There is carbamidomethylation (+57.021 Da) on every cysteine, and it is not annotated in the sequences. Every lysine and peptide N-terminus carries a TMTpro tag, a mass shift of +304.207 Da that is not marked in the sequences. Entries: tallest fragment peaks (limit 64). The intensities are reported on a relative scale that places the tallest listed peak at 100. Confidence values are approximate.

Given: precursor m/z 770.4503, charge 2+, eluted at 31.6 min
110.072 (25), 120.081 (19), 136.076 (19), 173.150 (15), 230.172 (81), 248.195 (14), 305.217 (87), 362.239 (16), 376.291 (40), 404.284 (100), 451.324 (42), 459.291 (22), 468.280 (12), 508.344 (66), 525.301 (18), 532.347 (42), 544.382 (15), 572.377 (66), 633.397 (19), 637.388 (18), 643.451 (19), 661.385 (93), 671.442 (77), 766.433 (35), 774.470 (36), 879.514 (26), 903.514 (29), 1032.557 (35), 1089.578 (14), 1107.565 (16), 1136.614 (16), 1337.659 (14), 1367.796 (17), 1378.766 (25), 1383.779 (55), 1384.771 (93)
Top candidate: VQEIEEGK
Match confidence: 0.99
Close rivals: none
PTMs: only the fixed ones; Chemical formula: C55[13C]14H116N12[15N]4O22; Calculated monoisotopic mass: 1538.8801 Da; Precursor error: +3.8 ppm; Intensity explained: 52%; Bond coverage: 7 of 7; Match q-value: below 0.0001; Protein: Nesprin-1 (Syne1, Q6ZWR6); Residues: 5415-5422; Species: Mus musculus
What each peak is:
* 305.217 = intact tag
* 376.291 = a1
* 404.284 = b1
* 451.324 = y1
* 508.344 = y2
* 532.347 = b2
* 633.397 = a3
* 637.388 = y3
* 661.385 = b3
* 766.433 = y4
* 774.470 = b4
* 879.514 = y5
* 903.514 = b5
* 1032.557 = b6
* 1089.578 = b7
* 1136.614 = y7

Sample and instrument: Sample species: Mus musculus. Sample conditions: material: medial prefrontal cortex. Proteins were cut into peptides with trypsin. What were the spectra measured on? Orbitrap Fusion Lumos.